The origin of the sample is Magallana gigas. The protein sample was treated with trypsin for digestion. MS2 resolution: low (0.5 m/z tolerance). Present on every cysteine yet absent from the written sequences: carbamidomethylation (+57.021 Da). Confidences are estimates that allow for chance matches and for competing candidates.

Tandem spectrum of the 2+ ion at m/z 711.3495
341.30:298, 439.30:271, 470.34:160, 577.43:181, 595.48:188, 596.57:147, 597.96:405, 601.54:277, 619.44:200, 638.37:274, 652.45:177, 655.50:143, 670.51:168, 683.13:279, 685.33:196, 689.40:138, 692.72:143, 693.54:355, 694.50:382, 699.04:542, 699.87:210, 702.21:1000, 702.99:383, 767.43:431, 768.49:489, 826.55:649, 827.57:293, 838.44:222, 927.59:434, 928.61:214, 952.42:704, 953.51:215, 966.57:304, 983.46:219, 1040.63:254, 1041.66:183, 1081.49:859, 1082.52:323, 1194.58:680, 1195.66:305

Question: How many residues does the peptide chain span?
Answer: Residue count: 12.

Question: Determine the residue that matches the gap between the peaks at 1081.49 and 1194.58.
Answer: The spacing comes out at 113.09. That corresponds to leucine or isoleucine (L/I), residue mass 113.08.

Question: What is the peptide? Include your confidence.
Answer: {"NLLENADNVYEK": "99%"}

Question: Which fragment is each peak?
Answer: prec-H2O(2+) at 702.21, y9 at 1081.49, y8 at 952.42, y10 at 1194.58, y6 at 767.43, y10(2+) at 597.96, y9+i at 1082.52, y10+i at 1195.66, b3 at 341.30, b6-NH3 at 638.37, y3 at 439.30, y7 at 838.44, b9 at 983.46, y8+i at 953.51, y5 at 652.45, b4 at 470.34, b6 at 655.50

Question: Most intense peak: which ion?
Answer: The peak at m/z 702.21 belongs to prec-H2O(2+), i.e. the whole peptide after loss of water.

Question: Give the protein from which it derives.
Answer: Phosphoinositide phospholipase C (CGI_10013004, K1PZR1), residues 969 to 980.